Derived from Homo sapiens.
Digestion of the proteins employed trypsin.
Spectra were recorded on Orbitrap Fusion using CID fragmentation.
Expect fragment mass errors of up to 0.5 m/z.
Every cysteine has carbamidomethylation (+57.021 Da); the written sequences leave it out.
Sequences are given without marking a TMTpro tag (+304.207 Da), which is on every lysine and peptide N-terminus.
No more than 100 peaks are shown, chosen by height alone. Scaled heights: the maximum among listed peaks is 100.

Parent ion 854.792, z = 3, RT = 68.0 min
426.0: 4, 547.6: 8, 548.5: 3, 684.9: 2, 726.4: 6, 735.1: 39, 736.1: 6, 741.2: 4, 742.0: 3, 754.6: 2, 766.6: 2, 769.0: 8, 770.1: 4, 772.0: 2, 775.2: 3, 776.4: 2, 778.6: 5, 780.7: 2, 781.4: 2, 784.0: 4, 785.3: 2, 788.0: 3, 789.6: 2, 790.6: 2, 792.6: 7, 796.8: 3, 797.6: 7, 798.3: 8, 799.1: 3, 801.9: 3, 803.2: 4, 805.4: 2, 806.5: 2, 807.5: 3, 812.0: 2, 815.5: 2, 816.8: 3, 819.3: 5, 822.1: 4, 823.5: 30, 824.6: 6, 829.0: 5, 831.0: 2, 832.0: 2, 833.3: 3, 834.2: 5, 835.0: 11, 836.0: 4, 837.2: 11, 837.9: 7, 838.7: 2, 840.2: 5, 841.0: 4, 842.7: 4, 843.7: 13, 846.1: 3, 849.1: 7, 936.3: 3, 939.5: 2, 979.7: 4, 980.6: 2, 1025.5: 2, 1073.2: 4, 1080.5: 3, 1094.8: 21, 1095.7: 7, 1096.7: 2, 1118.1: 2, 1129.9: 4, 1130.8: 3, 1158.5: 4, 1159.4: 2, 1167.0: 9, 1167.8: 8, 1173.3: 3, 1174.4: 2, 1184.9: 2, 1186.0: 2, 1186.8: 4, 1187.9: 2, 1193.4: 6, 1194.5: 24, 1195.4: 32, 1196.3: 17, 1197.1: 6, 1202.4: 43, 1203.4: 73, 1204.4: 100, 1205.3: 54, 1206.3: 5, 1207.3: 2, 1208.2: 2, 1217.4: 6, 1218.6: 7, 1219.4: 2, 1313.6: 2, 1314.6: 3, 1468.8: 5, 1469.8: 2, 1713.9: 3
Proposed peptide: LKEDCNNTENKER, probability 90%
Mods: only the fixed ones | Explained intensity: 14% | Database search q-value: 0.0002 | Organism: Homo sapiens | Observed mass: 2561.354 Da | Order not fixed by the main ion series: K2-D4, C5-N7, T8-R13
Ion assignments: 735.1 [y9 2+]; 1194.5 [y7 or b12 2+]; 1094.8 [b4]; 547.6 [b4 2+]; 1095.7 [b4 iso1]; 1468.8 [y9]; 1073.2 [y12 2+]; 1080.5 [y6]; 1469.8 [y9 iso1]